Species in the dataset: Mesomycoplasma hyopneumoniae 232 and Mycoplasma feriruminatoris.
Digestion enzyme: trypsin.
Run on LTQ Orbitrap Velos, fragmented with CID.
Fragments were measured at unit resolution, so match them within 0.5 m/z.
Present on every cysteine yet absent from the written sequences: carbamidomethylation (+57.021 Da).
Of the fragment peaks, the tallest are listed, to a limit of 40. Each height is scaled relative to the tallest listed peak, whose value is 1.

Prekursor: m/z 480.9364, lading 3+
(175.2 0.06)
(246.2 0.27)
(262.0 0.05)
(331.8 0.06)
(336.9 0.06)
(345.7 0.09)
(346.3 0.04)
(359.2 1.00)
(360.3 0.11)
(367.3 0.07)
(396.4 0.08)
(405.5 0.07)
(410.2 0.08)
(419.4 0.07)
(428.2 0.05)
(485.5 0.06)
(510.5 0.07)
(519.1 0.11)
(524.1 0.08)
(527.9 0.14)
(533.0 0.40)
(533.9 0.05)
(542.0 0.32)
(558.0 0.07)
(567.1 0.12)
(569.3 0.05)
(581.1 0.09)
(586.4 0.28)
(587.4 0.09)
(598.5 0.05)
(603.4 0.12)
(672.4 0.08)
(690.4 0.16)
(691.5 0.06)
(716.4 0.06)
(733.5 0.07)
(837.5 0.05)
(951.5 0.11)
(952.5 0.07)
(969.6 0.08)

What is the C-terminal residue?
Arginine, R.

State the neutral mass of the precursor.
1439.787 Da, which is the difference m/z − 1.00728 multiplied by 3.

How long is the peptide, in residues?
12 amino acid residues.

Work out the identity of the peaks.
y1+ +R 175.2 | y2+ +A 246.2 | y3+ +L 359.2 | y5+ +NI 586.4 | y6+ +F 733.5 | y6++ 367.3 | b7++ 428.2 | b8+ +N 969.6 | b8++ 485.5 | b9++ +I 542.0 | b10++ +L 598.5 | y5-NH3+ 569.3 | y6-NH3+ 716.4 | b5-H2O+ 603.4 | b6-H2O+ 690.4 | b6-H2O++ 345.7 | b7-H2O+ 837.5 | b7-H2O++ 419.4 | b8-H2O+ 951.5 | b9-H2O++ 533.0 | y3+ isotope 360.3 | y5+ isotope 587.4 | b6-H2O+ isotope 691.5 | b8-H2O+ isotope 952.5

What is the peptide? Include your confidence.
EIHQLSFNILAR (0.99)

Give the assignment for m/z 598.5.
The ion b10++ gives the peak at m/z 598.5; it corresponds to the first 10 residues (EIHQLSFNIL), charge 2+.

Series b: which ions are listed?
b7, b8, b9 and b10.